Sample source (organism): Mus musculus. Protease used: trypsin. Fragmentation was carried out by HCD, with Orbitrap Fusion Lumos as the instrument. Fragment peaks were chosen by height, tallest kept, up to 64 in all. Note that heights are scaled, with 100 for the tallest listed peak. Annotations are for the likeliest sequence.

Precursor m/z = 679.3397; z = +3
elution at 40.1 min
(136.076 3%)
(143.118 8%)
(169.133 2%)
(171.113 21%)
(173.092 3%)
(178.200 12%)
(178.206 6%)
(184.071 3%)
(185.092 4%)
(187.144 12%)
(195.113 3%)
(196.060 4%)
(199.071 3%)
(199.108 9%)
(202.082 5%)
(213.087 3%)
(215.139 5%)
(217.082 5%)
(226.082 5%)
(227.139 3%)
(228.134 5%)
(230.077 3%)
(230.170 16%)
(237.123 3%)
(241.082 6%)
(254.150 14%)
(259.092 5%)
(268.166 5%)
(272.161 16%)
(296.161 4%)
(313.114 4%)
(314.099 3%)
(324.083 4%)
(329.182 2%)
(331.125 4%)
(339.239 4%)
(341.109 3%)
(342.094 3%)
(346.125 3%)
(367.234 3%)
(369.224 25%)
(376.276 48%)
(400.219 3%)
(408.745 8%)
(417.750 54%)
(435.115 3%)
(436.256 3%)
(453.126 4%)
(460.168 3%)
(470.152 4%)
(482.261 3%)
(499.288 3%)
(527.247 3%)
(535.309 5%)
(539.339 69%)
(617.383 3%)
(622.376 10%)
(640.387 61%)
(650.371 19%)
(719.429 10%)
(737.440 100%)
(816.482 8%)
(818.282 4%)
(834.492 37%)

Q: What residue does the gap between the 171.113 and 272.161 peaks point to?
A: A difference of 101.048 is observed; it matches threonine (T), residue mass 101.048.

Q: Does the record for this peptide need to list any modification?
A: Yes. What should be reported: a TMT 6/10/11-plex tag on K16.

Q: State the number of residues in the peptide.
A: A total of 16 residues.

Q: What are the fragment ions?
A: y1 +K(tmt) 376.276; y2 +Y 539.339; y3 +T 640.387; y4 +P 737.440; y4^2 369.224; y5 +P 834.492; y5^2 417.750; b2 +VA 171.113; b3 +T 272.161; b5 +LN 499.288; y3-H2O 622.376; y4-H2O 719.429; y5-H2O 816.482; y5-H2O^2 408.745; b3-H2O 254.150; b4-H2O 367.234; b5-NH3 482.261; a2 143.118; internal AT 173.092; internal NS-H2O 184.071; internal DP-CO 185.092; internal TL-CO 187.144; internal PP 195.113; internal SE-H2O 199.071; internal PT 199.108; internal NS 202.082; internal DP 213.087; internal TL 215.139; internal SE 217.082; internal LN 228.134; internal ND 230.077; internal EE-H2O 241.082; internal EE 259.092; internal PPT 296.161; internal NSE-H2O 313.114; internal TLN 329.182; internal NSE 331.125; internal SEE 346.125; internal ATLN 400.219; internal NSEE 460.168; imm. Y 136.076; cleaved tag 230.170

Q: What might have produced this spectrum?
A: VATLNSEEENDPPTYK(tmt), probability 0.99

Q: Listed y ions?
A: y1, y2, y3, y4 and y5.

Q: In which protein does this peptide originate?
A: Vigilin (Hdlbp, Q8VDJ3), residues 26 to 41.

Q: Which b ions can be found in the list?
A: b2, b3 and b5.